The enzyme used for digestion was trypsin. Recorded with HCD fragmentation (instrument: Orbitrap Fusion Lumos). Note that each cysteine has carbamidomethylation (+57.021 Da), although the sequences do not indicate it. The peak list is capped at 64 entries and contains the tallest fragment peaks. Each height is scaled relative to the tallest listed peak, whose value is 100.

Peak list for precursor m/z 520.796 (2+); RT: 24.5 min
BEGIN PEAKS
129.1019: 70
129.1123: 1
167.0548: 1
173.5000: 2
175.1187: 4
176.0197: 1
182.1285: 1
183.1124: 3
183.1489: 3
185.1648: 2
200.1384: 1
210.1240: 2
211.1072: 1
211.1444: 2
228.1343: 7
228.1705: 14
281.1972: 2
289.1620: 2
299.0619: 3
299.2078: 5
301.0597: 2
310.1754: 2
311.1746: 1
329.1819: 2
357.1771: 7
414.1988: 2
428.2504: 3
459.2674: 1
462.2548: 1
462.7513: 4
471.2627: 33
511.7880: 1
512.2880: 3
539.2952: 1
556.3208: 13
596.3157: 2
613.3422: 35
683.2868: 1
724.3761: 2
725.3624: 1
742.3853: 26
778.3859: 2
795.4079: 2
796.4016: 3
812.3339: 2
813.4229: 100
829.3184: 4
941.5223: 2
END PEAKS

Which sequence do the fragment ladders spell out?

The uncharged mass of the precursor at m/z 520.796 (2+) is 1039.577 Da.

y series, reading in from the C-terminus, initial value water plus a proton (19.018):
y1 175.1187: +156.1009 = R
y2 289.1620: +114.0433 = N
y4 459.2674: +170.1054 = a gap that fits A + V, or G + L/I (order open)
y5 556.3208: +97.0534 = P
y6 613.3422: +57.0214 = G
y7 742.3853: +129.0431 = E
y8 813.4229: +71.0376 = A
y9 941.5223: +128.0994 = K
Gap between the last y ion and the whole peptide (MH+): 99.06 = V

The b series goes from the N-terminus, and its starting value is a proton (1.007):
b2 228.1705: +227.1632 = a gap that fits K + V (order open)
b3 299.2078: +71.0373 = A
b4 428.2504: +129.0426 = E

Putting the steps together: VKAEGP[gap 170.1054]NR. This is not a full sequence.

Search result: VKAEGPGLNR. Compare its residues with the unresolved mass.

- GL: calculated 170.106, observed 170.1054
Whole peptide: calculated 1039.577 Da, measured 1039.577.

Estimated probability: 99%
Peaks accounted for: 129.1123 is immonium R | 175.1187 is y1 | 200.1384 is internal-KA | 211.1444 is b2-17 | 228.1343 is internal-LN | 228.1705 is b2 | 281.1972 is b3-18 | 289.1620 is y2 | 299.2078 is b3 | 311.1746 is b7-18^2 | 329.1819 is internal-KAE | 428.2504 is b4 | 459.2674 is y4 | 462.2548 is y9-18^2 | 462.7513 is y9-17^2 | 471.2627 is y9^2 | 511.7880 is prec-18^2 | 512.2880 is prec-17^2 | 539.2952 is y5-17 | 556.3208 is y5 | 596.3157 is y6-17 | 613.3422 is y6 | 724.3761 is y7-18 | 725.3624 is y7-17 | 742.3853 is y7 | 795.4079 is y8-18 | 796.4016 is y8-17 | 813.4229 is y8 | 941.5223 is y9